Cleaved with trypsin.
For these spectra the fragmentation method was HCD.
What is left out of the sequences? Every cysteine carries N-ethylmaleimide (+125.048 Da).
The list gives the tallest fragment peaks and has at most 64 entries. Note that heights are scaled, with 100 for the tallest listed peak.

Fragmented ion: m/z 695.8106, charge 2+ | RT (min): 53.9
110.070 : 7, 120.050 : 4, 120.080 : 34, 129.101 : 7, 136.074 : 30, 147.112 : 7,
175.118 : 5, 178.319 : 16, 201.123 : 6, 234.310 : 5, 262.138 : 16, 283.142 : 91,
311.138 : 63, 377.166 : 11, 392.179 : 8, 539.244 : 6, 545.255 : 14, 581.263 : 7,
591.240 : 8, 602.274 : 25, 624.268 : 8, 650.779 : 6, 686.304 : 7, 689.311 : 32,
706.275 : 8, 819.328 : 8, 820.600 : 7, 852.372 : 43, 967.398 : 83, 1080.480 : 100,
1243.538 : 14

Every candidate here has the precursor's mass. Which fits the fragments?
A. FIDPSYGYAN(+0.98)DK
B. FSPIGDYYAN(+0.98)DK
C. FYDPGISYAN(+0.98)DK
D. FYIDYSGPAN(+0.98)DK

It is D, FYIDYSGPAN(+0.98)DK. b and y ions with a match: 4 for A, 4 for B, 6 for C and 12 for D.

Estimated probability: 0.99
Ion assignments:
- 1080.480: y10
- 283.142: a2
- 967.398: y9
- 311.138: b2
- 852.372: y8
- 120.080: imm(F)
- 689.311: y7
- 136.074: imm(Y)
- 602.274: y6
- 262.138: y2
- 545.255: y5
- 1243.538: y11
- 377.166: y3
- 392.179: int YID
- 129.101: y1-H2O
- 147.112: y1
- 539.244: b4